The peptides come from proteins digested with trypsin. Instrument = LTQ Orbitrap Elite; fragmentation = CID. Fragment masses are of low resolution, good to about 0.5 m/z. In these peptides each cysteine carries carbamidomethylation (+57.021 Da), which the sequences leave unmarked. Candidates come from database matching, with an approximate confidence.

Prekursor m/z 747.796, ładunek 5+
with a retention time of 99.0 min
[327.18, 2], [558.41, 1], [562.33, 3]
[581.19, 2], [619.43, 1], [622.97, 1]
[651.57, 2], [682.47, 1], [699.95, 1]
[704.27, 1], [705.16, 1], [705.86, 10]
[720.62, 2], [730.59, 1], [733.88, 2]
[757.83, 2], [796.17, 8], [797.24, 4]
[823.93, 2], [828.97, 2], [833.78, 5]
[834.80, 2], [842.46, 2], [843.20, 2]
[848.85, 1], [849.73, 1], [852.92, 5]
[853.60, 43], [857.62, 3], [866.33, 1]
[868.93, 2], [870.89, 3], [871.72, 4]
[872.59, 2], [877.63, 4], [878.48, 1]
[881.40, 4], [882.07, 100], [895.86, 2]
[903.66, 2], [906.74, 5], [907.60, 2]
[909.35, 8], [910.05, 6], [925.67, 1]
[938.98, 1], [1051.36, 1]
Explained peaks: y21³⁺ 833.78; y14²⁺ 853.60
Possible peptides:
  LVNPEELKQDAIDAVEQHGIVFIDEIDKICKR: 0.90
Mods: only the fixed ones
Formula: C164H268N44O53S
Matched intensity: 18%
Backbone bonds with an ion: 2 of 31
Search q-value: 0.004
Precursor neutral mass: 3733.944 Da
Order taken from the database: L1-A11, I12-H18, G19-R32